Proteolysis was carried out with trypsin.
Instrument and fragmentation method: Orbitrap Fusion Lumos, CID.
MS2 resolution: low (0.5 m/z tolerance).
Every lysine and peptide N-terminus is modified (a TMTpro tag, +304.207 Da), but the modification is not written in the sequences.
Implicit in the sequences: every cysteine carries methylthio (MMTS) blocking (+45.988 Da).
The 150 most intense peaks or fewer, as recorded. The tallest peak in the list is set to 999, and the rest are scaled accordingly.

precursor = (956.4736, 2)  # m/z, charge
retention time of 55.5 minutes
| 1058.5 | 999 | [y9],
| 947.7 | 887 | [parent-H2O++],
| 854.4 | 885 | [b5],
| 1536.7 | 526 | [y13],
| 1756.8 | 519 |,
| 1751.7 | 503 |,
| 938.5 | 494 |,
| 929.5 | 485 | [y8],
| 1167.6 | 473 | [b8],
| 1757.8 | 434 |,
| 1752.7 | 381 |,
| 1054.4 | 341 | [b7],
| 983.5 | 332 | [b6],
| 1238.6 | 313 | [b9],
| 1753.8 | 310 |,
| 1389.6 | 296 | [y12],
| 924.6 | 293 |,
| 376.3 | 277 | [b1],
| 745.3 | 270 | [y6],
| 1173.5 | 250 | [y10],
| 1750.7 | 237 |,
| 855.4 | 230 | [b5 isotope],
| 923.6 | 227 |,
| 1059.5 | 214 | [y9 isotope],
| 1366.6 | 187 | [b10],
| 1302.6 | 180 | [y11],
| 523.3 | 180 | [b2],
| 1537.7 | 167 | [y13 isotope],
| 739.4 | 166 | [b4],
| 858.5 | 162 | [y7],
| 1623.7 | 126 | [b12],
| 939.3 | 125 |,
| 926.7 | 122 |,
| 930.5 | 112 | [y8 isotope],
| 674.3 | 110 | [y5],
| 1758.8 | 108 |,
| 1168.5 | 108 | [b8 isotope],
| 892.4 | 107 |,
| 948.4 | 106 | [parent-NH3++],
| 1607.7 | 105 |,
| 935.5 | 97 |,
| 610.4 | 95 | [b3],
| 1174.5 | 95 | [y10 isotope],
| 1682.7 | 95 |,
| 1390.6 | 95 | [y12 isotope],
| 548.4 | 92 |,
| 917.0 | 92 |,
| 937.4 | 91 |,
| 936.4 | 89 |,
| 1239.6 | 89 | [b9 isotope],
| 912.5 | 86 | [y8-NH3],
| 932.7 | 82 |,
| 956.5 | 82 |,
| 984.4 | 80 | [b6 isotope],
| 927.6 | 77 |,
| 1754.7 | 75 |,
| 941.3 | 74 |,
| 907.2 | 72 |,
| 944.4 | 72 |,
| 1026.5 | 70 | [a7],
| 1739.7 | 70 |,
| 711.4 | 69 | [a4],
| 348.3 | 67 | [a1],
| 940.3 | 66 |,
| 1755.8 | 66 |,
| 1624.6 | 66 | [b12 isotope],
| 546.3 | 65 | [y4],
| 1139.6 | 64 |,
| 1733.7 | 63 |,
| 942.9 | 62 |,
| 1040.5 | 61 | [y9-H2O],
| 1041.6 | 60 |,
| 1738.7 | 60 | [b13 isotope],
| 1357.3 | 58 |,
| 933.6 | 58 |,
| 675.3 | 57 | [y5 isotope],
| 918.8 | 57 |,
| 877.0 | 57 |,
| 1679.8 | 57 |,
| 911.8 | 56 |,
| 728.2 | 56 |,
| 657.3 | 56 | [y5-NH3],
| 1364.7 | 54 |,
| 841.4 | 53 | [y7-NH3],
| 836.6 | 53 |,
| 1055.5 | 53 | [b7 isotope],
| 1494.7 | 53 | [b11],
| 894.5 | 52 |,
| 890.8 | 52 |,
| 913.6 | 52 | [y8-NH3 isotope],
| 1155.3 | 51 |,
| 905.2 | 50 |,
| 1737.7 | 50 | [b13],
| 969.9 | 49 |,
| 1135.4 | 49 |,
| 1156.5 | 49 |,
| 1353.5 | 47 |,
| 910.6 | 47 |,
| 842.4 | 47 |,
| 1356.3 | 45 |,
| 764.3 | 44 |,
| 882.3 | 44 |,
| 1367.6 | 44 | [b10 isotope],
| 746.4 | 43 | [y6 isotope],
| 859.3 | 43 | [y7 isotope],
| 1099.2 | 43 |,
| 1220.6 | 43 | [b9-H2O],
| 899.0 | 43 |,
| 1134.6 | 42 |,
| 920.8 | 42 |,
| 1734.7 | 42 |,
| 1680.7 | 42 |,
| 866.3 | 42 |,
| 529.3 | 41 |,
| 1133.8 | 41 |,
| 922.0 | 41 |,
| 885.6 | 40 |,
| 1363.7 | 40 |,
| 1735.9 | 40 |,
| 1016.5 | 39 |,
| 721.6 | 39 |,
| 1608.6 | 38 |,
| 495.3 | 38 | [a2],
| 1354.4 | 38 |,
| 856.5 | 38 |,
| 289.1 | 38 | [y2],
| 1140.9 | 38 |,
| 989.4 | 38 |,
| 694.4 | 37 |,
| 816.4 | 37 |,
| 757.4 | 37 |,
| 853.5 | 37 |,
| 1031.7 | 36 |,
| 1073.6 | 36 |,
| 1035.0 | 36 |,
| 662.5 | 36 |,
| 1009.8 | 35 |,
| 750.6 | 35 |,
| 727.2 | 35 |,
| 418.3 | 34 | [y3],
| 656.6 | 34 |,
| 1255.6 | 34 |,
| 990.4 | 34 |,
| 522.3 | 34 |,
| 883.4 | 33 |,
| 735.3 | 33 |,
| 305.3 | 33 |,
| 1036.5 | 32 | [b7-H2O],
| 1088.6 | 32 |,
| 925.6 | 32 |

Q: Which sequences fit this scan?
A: AFSEDEALAQQENR
Reliability: 0.99

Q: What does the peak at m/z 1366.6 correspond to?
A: Ion b10 is the peak at m/z 1366.6: the first 10 residues (AFSEDEALAQ), charge 1+.